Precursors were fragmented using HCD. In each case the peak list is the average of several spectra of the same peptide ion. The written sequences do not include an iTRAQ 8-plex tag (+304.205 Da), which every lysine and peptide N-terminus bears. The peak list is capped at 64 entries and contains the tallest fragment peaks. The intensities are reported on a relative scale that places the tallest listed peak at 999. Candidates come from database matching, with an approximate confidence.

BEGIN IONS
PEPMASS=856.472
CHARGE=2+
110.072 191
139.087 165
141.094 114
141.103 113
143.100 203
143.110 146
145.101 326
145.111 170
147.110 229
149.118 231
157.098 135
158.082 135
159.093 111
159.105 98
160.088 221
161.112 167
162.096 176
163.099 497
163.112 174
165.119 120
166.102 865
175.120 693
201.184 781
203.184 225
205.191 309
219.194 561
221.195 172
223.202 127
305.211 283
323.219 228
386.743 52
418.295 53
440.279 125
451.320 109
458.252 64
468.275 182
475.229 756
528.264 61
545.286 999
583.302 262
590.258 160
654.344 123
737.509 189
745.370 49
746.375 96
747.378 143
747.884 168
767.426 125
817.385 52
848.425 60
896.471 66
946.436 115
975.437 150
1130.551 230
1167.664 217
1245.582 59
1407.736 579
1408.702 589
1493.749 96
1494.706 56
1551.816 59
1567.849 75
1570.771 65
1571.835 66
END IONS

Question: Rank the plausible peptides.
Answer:
1. KWEDSPWR | 99%

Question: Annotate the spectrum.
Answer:
545.286  y4
175.120  y1
305.211  intact tag
1167.664  b4
737.509  b1
975.437  y7
159.093  imm(W)
458.252  y3
528.264  y4-NH3